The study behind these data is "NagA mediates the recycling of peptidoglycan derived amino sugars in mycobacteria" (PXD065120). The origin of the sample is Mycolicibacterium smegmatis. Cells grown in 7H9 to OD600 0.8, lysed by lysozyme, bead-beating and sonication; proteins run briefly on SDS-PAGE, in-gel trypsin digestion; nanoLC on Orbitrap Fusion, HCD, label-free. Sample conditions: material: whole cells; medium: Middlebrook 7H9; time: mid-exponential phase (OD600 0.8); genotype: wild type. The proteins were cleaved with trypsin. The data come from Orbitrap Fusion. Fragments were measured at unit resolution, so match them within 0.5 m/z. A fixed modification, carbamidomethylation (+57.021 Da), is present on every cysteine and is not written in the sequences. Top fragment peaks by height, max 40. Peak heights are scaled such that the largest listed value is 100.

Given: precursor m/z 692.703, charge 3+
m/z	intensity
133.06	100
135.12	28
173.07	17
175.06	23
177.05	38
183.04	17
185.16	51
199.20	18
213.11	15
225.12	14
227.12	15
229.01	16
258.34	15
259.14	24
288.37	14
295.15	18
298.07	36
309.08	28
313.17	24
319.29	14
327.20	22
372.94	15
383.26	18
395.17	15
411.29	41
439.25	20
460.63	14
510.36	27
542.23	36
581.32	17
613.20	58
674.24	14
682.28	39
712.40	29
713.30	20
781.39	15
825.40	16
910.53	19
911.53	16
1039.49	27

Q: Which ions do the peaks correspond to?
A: 581.32 (y5), 682.28 (y6), 781.39 (y7), 910.53 (y8), 1039.49 (y9), 213.11 (b2), 825.40 (b8), 259.14 (y2-NH3), 185.16 (a2), 411.29 (a4), 439.25 (y3 or b4), 510.36 (b5 or y4)

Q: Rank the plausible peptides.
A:
1. LVPEALMAVIEEVTAAYEK, 99%

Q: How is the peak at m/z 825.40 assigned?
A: Peak m/z 825.40 -> b8: the first 8 residues (LVPEALMA), charge 1+.

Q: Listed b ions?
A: b2 and b8.

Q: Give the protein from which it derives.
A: Tryptophan synthase beta chain (trpB, I7G1G4), residues 37 to 55.